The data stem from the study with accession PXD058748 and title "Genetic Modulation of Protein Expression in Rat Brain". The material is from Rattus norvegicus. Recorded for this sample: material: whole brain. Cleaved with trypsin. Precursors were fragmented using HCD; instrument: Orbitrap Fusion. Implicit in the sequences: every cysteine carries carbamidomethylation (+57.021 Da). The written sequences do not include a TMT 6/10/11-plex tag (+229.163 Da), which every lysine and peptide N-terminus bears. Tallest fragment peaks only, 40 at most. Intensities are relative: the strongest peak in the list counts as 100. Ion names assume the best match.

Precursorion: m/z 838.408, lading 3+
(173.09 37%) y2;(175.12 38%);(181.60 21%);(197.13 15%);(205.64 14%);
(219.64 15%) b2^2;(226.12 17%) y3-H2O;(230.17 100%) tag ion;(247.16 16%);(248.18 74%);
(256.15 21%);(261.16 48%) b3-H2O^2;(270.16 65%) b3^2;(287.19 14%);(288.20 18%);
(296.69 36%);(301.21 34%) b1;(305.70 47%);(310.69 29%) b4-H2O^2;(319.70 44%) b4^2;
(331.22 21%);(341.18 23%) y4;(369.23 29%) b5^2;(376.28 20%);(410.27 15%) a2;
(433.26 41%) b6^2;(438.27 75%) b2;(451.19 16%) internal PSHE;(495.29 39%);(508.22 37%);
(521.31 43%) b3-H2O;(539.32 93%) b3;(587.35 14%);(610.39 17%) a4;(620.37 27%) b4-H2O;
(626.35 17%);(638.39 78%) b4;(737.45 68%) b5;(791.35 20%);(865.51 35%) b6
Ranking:
  AHTVVQLDCEPWGPSHEPAGP: 90%
Explained intensity: 66%
Backbone bonds with an ion: 8 of 20
Protein: Leucine-rich repeat and fibronectin type-III domain-containing protein 3 (Lrfn3, B0BNK7)
Protein positions: 606-626
Order taken from the database: L7-E17, P18-A19, G20-P21